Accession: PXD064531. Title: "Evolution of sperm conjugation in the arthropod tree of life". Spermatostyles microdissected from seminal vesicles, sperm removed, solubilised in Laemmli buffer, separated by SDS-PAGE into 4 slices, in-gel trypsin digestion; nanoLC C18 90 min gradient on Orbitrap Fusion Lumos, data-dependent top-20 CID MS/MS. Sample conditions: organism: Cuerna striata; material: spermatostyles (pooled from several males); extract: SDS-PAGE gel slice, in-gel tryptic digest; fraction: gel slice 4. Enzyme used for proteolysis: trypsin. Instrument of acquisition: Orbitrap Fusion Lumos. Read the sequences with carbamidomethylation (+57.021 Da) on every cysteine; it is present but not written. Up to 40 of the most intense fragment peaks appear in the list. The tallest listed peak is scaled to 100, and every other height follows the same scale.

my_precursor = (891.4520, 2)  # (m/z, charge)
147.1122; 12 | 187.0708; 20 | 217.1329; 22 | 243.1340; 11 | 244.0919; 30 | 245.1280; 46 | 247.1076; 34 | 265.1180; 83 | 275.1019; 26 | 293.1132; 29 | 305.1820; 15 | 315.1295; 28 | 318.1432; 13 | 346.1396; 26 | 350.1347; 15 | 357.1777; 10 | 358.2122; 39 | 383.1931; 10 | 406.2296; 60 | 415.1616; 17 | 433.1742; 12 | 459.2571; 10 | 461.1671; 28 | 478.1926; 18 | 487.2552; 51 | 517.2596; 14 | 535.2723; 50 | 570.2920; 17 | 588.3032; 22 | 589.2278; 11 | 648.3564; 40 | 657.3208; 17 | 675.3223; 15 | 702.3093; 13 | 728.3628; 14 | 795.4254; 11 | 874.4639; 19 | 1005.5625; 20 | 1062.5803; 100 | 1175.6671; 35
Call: EYADQLGIPFLETSAK - 0.99
Monoisotopic mass: 1780.8883 Da
Error: +0.6 ppm
Cleavages seen: 10 of 15
From protein: Ras-related protein Rab-1A (g.11563, A0A1B6FFU9)
Position in protein: 138-153
Neutral mass: 1780.889 Da
Fragment matches:
m/z 1062.58: y10
m/z 265.12: a2
m/z 406.23: y4
m/z 487.26: int PFLE
m/z 535.27: y5
m/z 245.13: int PF
m/z 648.36: y6
m/z 358.21: int IPF
m/z 1175.67: y11
m/z 244.09: int DQ
m/z 293.11: b2
m/z 315.13: int ADQ
m/z 461.17: b4-H2O
m/z 346.14: b3-H2O
m/z 275.10: b2-H2O
m/z 588.30: int PFLET
m/z 217.13: int PF-CO
m/z 187.07: int AD
m/z 1005.56: y9
m/z 874.46: y8-H2O
m/z 478.19: int YADQ
m/z 305.18: y3
m/z 350.13: int YAD
m/z 517.26: y5-H2O
m/z 702.31: b6-H2O
m/z 147.11: y1
m/z 589.23: b5-H2O
m/z 795.43: y7
m/z 243.13: int LE
m/z 357.18: int DQL